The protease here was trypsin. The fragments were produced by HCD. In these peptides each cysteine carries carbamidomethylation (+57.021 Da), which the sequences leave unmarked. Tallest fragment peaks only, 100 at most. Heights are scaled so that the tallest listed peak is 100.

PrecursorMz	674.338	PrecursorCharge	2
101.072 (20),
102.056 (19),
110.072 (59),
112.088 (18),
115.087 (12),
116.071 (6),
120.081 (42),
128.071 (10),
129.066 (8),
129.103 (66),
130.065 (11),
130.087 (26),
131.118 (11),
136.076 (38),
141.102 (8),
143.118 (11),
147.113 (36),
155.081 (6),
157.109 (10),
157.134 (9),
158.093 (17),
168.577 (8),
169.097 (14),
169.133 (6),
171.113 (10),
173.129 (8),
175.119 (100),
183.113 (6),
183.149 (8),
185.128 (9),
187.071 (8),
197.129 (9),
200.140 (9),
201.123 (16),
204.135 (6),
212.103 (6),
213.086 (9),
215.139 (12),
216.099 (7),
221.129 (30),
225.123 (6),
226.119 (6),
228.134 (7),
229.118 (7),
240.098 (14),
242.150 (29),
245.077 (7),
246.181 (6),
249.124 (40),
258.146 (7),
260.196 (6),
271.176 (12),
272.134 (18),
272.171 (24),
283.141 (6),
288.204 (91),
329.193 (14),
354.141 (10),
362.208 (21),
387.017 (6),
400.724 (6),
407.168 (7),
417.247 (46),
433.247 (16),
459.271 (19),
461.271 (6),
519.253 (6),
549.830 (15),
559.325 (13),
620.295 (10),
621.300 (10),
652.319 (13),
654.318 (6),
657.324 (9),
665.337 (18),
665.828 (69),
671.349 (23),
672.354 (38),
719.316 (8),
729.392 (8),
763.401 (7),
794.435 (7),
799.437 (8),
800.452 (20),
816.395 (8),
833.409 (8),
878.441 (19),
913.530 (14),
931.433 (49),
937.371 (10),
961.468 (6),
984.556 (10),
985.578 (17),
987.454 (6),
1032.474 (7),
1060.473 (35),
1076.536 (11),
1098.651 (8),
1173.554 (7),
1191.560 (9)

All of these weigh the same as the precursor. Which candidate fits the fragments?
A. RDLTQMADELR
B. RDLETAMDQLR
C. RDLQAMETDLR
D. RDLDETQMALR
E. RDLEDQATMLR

A = RDLTQMADELR.

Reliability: almost certain, 99%
Peak annotations: immonium Q = 101.072, immonium E = 102.056, immonium R-NH3 = 112.088, y(1)-H2O = 157.109, y(1)-NH3 = 158.093, y(1) = 175.119, y(2)-NH3 = 271.176, b(2) = 272.134, y(2) = 288.204, y(3) = 417.247, parent-H2O^2+ = 665.337, parent-NH3^2+ = 665.828, b(7) = 816.395, b(8) = 931.433, a(9) = 1032.474, b(9) = 1060.473, y(9) = 1076.536, b(10) = 1173.554, y(10) = 1191.560